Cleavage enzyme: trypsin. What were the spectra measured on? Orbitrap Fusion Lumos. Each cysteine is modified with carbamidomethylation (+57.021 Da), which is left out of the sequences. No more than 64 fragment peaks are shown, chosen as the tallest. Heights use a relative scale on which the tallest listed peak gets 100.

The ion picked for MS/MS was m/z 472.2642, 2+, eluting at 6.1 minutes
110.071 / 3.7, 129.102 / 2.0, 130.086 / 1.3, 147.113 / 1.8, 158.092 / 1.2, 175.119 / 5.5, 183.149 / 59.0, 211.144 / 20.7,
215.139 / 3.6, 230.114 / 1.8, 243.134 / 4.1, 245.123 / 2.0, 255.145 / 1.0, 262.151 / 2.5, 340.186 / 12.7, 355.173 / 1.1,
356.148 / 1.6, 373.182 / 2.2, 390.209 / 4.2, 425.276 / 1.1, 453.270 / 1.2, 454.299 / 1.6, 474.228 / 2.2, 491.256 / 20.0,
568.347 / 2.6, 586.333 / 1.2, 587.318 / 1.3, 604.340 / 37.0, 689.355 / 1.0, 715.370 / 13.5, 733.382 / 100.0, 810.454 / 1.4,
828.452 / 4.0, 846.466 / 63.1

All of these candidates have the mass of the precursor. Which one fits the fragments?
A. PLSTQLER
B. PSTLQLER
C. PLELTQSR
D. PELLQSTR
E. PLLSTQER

C
Ion matches (b and y): 4 for A, 2 for B, 10 for C, 6 for D and 4 for E.

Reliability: 99%
Ions assigned: 175.119 = y1 | 262.151 = y2 | 390.209 = y3 | 491.256 = y4 | 604.340 = y5 | 733.382 = y6 | 846.466 = y7 | 211.144 = b2 | 340.186 = b3 | 453.270 = b4 | 158.092 = y1-NH3 | 245.123 = y2-NH3 | 373.182 = y3-NH3 | 474.228 = y4-NH3 | 586.333 = y5-H2O | 587.318 = y5-NH3 | 715.370 = y6-H2O | 828.452 = y7-H2O | 183.149 = a2 | 425.276 = a4 | 215.139 = internal LT | 230.114 = internal TQ | 243.134 = internal LE